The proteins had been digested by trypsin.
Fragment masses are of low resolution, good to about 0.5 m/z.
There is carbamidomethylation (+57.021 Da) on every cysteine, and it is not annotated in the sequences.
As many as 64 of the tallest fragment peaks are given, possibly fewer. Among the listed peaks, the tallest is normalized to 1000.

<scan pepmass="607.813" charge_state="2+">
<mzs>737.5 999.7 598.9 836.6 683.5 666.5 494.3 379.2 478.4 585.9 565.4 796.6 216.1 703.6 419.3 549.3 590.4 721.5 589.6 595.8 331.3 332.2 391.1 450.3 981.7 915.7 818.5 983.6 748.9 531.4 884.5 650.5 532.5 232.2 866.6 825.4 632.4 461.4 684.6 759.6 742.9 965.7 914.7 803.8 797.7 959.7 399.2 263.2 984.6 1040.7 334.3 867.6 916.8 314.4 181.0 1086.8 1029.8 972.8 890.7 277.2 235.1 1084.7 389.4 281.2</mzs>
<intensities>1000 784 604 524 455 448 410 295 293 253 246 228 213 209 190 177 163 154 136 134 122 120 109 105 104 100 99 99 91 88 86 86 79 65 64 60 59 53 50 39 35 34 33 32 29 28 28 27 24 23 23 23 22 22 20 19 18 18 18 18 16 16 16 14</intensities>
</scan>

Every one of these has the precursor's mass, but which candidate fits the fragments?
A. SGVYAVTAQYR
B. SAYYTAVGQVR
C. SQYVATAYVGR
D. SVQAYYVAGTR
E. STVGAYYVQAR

(C)

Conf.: 0.99
Fragment ions: y7 (737.5), y9 (999.7), parent-H2O++ (598.9), y8 (836.6), y6 (666.5), y4 (494.3), b3 (379.2), b4 (478.4), y5 (565.4), b2 (216.1), b5 (549.3), b7 (721.5), y3 (331.3), a4 (450.3), y8-H2O (818.5), b9 (983.6), b5-H2O (531.4), b8 (884.5), b6 (650.5), y2 (232.2), b8-H2O (866.6), b6-H2O (632.4), b4-NH3 (461.4), b9-H2O (965.7), b9 isotope (984.6), b10 (1040.7), y3-NH3 (314.4)